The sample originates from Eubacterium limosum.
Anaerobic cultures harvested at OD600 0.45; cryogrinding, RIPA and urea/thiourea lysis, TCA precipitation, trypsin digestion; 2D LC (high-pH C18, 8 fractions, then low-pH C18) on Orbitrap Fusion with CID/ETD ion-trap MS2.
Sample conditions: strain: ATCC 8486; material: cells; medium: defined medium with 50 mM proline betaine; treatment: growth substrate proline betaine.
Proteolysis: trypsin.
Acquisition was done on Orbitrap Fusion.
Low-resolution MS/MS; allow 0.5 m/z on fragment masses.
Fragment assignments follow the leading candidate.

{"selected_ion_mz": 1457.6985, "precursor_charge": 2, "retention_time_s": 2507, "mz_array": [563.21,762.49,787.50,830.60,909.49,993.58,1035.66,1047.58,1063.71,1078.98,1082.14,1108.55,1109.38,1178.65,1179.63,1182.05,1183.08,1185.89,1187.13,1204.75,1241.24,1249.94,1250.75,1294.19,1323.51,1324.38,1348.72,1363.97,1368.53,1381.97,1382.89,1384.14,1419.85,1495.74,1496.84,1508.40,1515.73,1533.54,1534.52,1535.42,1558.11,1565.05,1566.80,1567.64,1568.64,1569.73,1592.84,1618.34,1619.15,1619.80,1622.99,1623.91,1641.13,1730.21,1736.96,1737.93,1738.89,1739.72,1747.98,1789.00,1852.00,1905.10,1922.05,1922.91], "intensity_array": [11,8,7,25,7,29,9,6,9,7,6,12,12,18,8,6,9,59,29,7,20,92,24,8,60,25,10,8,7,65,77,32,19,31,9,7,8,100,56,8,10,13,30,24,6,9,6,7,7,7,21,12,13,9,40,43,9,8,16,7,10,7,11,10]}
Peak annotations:
y5	563.21
y8	830.60
y9	993.58
y10	1108.55
y12	1381.97
y13	1495.74
y14	1566.80
y16	1736.96
y17	1852.00
y23^2	1249.94
y24^2	1323.51
b8	787.50
b10	1063.71
b11	1178.65
b13	1348.72
b14	1419.85
b15	1533.54
b18	1922.05
b15-18	1515.73
b17-18	1789.00
b18-17	1905.10
a10	1035.66
a16	1592.84
b11 iso1	1179.63
y13 iso1	1496.84
b15 iso1	1534.52
y14 iso1	1567.64
y16 iso1	1737.93
b18 iso1	1922.91
Proposed sequence: GIVFPGSEIYDGLANSWDYGPIGVEMK (0.99)
Modified residues: none; Calculated monoisotopic mass: 2913.3895 Da; Precursor error: -2.4 ppm; Bonds covered: 12 of 26; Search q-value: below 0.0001; Protein: Glycine--tRNA ligase (glyQS, A0AAC9QTM0); Species: Eubacterium limosum; Measured neutral mass: 2913.382 Da